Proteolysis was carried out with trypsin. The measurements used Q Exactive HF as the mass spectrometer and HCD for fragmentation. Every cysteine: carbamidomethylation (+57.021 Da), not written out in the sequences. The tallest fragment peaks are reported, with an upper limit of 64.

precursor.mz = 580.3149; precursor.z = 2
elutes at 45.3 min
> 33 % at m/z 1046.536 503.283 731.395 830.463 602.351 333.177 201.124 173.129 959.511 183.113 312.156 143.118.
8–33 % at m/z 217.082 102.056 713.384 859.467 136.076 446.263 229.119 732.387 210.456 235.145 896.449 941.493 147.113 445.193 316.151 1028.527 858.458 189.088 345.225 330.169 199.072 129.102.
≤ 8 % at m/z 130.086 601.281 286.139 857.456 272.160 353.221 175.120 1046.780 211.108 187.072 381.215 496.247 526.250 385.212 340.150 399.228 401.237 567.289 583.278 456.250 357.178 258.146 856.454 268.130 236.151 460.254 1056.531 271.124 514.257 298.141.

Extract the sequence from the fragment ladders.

The precursor at m/z 580.3149, charge 2+, has a neutral mass of 1158.615 Da.

y ladder (C-terminus first), start = water + proton (19.018):
y1 147.113: +128.095 = K
y? 333.177: +186.064 = a gap, perhaps W, or A + D, or E + G
y? 446.263: +113.086 = L/I
y? 503.283: +57.020 = G
y? 602.351: +99.068 = V
y? 731.395: +129.044 = E
y? 830.463: +99.068 = V
y? 959.511: +129.048 = E
y? 1046.536: +87.025 = S
Spacing between the final y ion and MH+: 113.09 = L/I

With a proton (1.007) as the starting point, the b ladder from the N-terminus reads:
b2 201.124: +200.117 = a gap, perhaps L/I + S, or T + V
b3 330.169: +129.045 = E

Putting the steps together: LSEVEVGL<186.064>K. This is not a full sequence. Any L could be I.

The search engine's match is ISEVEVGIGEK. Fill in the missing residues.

GE weighs 186.064, for the gap of 186.064.
Peptide mass: 1158.613 Da (calculated).

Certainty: 99%
Marked peaks: 102.056 (immonium E), 129.102 (y1-18), 130.086 (y1-17), 147.113 (y1), 173.129 (a2), 183.113 (b2-18), 187.072 (internal-GE), 189.088 (internal-SE-28), 199.072 (internal-SE-18), 201.124 (b2), 211.108 (internal-EV-18), 217.082 (internal-SE), 229.119 (internal-EV), 258.146 (y2-18), 268.130 (internal-EVG-18), 286.139 (internal-EVG), 312.156 (b3-18), 316.151 (y3-17), 330.169 (b3), 333.177 (y3), 357.178 (internal-GIGE), 385.212 (internal-VEVG), 445.193 (internal-SEVE), 446.263 (y4), 503.283 (y5), 602.351 (y6), 713.384 (y7-18), 731.395 (y7), 830.463 (y8), 941.493 (y9-18), 959.511 (y9), 1028.527 (y10-18), 1046.536 (y10)